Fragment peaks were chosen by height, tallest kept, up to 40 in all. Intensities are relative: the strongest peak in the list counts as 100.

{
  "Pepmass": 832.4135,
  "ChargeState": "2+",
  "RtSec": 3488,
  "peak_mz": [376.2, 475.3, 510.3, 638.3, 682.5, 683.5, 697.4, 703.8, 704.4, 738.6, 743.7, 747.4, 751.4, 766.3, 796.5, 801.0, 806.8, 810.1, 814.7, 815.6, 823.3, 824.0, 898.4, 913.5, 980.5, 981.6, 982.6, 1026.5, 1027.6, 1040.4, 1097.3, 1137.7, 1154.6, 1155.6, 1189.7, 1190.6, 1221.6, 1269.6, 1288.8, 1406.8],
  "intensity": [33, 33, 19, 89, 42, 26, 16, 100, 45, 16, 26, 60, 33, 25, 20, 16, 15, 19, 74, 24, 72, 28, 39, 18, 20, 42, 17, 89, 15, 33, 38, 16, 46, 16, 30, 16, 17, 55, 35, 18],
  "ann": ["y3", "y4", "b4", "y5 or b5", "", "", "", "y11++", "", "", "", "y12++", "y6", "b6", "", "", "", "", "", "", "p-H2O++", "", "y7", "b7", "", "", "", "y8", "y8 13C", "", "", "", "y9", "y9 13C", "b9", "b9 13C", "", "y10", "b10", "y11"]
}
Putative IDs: {"(+57.02)-LSHDQQFLYVSNR": "fairly high, 85%", "another sequence or form": "very low, 15%"}
Elemental formula: C73H110N22O23; Monoisotopic mass: 1662.8114 Da; Explained intensity: 60%; Species: Staphylococcus aureus; Order not shown by the fragments: L8-Y9, S11-R13

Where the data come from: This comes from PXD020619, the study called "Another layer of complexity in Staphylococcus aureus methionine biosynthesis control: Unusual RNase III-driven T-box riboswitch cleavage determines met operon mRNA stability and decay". The sample under study is from Staphylococcus aureus subsp. aureus str. Newman. Recorded for this sample: strain: Newman; material: cells; medium: chemically defined medium without methionine; treatment: methionine addition after methionine deprivation; dose: 10 mM methionine; time: 60 min after methionine addition; method: Orbitrap Elite, label-free. The digestion used trypsin. Fragmentation by CID. Fragment tolerance: 0.5 m/z.